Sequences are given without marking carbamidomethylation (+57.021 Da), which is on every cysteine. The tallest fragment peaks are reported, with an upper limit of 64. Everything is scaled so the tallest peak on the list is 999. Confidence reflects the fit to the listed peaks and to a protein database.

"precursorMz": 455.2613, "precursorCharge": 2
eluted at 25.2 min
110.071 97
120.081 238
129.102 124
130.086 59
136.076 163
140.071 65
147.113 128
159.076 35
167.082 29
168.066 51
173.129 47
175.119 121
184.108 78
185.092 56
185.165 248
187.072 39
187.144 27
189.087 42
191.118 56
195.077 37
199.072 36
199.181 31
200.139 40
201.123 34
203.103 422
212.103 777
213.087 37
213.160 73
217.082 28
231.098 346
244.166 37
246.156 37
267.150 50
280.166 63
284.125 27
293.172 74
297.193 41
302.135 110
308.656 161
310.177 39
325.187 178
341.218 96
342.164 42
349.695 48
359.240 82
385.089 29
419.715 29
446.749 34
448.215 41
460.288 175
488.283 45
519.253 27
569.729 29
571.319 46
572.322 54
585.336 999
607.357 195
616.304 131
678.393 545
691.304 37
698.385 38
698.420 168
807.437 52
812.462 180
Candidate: PNIPEAIR
Est. probability: 90%
Alternative assignments: NPKTAGPPK (5%)
Another sequence also explains some of the peaks.
Modified residues: none | Calculated monoisotopic mass: 908.5080 Da | Bond coverage: 6 of 7
Fragment matches for the first candidate:
m/z 175.12: y1
m/z 184.11: a2
m/z 195.08: b2-NH3
m/z 212.10: b2
m/z 293.17: y5²⁺
m/z 297.19: a3
m/z 325.19: b3
m/z 359.24: y3
m/z 446.75: precursor-NH3²⁺
m/z 488.28: y4
m/z 585.34: y5
m/z 698.42: y6
m/z 812.46: y7

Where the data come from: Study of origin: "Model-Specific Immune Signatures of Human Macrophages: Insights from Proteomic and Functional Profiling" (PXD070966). The sample was prepared from Homo sapiens. Sample conditions: material: PBMC-derived macrophages; treatment: untreated; time: 48 h; medium: RPMI-1640 with 5% human serum and M-CSF. Protease for the digest: trypsin. The measurements used Orbitrap Exploris 480 as the mass spectrometer and HCD for fragmentation.